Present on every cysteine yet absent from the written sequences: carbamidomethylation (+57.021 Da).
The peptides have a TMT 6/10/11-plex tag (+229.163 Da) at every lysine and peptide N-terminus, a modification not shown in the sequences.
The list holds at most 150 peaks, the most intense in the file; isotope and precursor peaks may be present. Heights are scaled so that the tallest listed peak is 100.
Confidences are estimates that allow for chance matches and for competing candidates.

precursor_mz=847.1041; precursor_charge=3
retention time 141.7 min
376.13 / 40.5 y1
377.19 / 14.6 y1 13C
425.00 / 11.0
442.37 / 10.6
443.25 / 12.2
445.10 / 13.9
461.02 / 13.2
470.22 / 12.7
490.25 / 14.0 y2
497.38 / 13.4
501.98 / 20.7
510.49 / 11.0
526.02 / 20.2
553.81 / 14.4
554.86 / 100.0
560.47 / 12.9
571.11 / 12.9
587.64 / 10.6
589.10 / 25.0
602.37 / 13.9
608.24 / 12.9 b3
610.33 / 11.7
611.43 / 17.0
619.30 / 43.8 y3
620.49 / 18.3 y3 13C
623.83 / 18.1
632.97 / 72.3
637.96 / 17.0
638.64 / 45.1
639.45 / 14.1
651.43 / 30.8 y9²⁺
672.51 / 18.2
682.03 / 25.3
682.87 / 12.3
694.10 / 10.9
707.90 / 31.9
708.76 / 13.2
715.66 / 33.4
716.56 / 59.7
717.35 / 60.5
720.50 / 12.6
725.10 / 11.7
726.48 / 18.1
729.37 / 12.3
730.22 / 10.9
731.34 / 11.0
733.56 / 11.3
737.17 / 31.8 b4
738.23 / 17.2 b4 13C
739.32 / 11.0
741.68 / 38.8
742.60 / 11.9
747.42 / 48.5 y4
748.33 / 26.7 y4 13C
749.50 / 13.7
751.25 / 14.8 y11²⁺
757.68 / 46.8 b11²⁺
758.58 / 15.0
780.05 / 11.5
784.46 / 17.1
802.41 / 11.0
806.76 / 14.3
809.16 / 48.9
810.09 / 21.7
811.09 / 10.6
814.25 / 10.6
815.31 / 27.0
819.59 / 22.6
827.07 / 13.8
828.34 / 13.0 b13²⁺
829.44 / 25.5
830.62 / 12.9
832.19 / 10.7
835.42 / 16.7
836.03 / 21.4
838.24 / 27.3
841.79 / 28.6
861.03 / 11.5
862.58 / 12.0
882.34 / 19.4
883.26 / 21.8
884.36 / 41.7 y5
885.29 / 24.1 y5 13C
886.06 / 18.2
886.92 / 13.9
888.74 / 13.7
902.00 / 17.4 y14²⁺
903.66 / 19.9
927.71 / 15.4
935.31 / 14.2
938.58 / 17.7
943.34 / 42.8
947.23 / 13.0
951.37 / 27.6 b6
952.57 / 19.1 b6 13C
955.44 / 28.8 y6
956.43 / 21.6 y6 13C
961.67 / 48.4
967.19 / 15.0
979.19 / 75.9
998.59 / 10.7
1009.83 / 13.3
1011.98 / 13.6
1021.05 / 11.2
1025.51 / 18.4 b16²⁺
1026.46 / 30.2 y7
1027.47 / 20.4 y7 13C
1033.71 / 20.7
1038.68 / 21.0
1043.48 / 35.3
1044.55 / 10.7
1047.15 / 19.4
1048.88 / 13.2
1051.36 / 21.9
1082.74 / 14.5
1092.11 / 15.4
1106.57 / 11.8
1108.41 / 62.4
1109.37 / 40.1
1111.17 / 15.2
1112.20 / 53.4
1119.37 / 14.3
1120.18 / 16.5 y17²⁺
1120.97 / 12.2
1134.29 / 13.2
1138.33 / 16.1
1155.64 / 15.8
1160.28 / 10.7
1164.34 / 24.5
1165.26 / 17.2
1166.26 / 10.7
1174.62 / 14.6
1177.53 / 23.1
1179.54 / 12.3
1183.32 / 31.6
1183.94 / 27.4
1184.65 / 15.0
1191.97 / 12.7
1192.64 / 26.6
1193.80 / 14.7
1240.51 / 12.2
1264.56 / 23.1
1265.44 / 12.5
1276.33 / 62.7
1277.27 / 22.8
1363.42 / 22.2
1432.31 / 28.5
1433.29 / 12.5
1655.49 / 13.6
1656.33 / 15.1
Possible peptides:
#1 ACFELTSVTQFAAHQENK: very high, 99%
Theoretical neutral mass: 2538.2943 Da
Mass error: -1.5 ppm
Share of listed intensity explained: 20%
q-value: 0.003
Species: Mus musculus
Measured neutral mass: 2538.290 Da
Order taken from the database: C2-F3, L5-T6, V8-T9, Q10-F11

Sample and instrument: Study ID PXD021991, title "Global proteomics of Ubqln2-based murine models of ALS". Species listed for the study: Homo sapiens and Mus musculus. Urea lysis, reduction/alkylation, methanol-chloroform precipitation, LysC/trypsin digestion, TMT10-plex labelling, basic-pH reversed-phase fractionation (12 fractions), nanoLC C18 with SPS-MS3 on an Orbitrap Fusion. Sample conditions: material: hippocampus; tmt channels: Ubqln2 knockout and wild type littermates mixed; method: TMT10-plex SPS-MS3, Orbitrap Fusion; fraction: 11. For digestion, trypsin was used. Fragmentation mode: CID. The fragment scans are low resolution (about ±0.5 m/z).